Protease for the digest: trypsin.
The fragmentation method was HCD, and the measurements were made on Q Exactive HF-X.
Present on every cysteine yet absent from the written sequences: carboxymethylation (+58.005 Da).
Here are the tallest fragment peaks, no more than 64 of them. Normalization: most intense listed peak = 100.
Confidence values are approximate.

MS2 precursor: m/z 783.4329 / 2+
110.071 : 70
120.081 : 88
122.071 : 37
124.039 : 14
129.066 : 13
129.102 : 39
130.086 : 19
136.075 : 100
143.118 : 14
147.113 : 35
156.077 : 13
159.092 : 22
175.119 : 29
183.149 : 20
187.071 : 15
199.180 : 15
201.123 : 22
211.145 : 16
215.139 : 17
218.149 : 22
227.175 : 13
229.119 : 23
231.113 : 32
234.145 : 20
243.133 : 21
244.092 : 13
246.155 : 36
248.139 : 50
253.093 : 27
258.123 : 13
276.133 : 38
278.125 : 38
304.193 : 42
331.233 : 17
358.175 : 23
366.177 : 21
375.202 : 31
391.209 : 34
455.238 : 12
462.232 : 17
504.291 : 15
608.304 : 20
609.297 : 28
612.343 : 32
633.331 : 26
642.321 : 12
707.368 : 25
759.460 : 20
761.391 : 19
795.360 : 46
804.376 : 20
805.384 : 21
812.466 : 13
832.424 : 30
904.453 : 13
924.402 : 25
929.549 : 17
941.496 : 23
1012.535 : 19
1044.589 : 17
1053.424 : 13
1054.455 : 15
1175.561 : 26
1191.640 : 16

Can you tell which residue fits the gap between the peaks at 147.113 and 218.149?
gap=71.036; residue=alanine (A); residue mass=71.037

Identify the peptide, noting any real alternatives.
- QFVFDAVTDVIIAK, probability 99%

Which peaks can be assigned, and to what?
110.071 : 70 none
120.081 : 88 immonium F
122.071 : 37 none
124.039 : 14 none
129.066 : 13 none
129.102 : 39 y1-H2O
130.086 : 19 y1-NH3
136.075 : 100 none
143.118 : 14 none
147.113 : 35 y1
156.077 : 13 none
159.092 : 22 none
175.119 : 29 none
183.149 : 20 none
187.071 : 15 none
199.180 : 15 none
201.123 : 22 y2-NH3
211.145 : 16 none
215.139 : 17 none
218.149 : 22 y2
227.175 : 13 none
229.119 : 23 none
231.113 : 32 none
234.145 : 20 none
243.133 : 21 none
244.092 : 13 none
246.155 : 36 none
248.139 : 50 a2
253.093 : 27 none
258.123 : 13 b2-H2O
276.133 : 38 b2
278.125 : 38 none
304.193 : 42 none
331.233 : 17 y3
358.175 : 23 b3-NH3
366.177 : 21 none
375.202 : 31 b3
391.209 : 34 none
455.238 : 12 none
462.232 : 17 none
504.291 : 15 none
608.304 : 20 none
609.297 : 28 none
612.343 : 32 none
633.331 : 26 none
642.321 : 12 none
707.368 : 25 none
759.460 : 20 y7
761.391 : 19 none
795.360 : 46 none
804.376 : 20 none
805.384 : 21 none
812.466 : 13 none
832.424 : 30 none
904.453 : 13 none
924.402 : 25 none
929.549 : 17 none
941.496 : 23 none
1012.535 : 19 none
1044.589 : 17 y10
1053.424 : 13 none
1054.455 : 15 none
1175.561 : 26 none
1191.640 : 16 none

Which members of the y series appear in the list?
y1, y2, y3, y7 and y10.

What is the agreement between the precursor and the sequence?
That is an error of +0.7 ppm, since the calculated m/z is 783.4323.

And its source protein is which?
Guanine nucleotide-binding protein G(o) subunit alpha (GNAO1, U3FYF4, Callithrix jacchus), residues 333 to 346 (other genes whose proteins hold it: 1).

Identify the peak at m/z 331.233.
The identity of the m/z 331.233 peak is y3: the last 3 residues (IAK), charge 1+.